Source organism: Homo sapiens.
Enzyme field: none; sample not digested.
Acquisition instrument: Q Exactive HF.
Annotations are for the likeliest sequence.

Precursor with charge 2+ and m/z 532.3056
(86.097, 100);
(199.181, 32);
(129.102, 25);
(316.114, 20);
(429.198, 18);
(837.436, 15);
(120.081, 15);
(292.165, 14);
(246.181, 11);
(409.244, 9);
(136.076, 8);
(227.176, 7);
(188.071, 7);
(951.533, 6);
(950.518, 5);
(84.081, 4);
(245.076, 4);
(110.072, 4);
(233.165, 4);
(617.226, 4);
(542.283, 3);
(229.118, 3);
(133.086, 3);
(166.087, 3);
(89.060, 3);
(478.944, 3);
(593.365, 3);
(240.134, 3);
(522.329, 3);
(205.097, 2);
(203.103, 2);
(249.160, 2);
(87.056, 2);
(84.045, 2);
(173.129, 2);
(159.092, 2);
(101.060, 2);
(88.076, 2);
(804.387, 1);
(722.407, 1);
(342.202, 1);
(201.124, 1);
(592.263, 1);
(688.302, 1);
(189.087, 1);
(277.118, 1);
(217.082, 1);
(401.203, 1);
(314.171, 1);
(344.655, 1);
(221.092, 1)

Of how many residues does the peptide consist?
Residues: 9.

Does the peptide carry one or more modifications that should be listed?
None to report.

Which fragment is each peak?
* 246.181 = y2 +KV
* 409.244 = y3 +Y
* 522.329 = y4 +I
* 593.365 = y5 +A
* 722.407 = y6 +E
* 837.436 = y7 +D
* 950.518 = y8 +L
* 227.176 = b2 +IL
* 342.202 = b3 +D
* 542.283 = b5 +EA
* 199.181 = a2
* 201.124 = LD-CO internal
* 217.082 = DE-CO internal
* 229.118 = LD internal
* 245.076 = DE internal
* 292.165 = YK internal
* 314.171 = EAI internal
* 316.114 = DEA internal
* 429.198 = LDEA internal
* 84.045 = imm(E-H2O)
* 84.081 = imm(K-NH3)
* 86.097 = imm(L/I)
* 136.076 = imm(Y)

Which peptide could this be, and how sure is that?
ILDEAIYKV - confident, 99%

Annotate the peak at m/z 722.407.
m/z 722.407 is y6: the last 6 residues (EAIYKV), charge 1+.

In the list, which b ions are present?
b2, b3 and b5.

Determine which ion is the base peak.
m/z 86.097 represents imm(L/I), namely the immonium ion of leucine or isoleucine.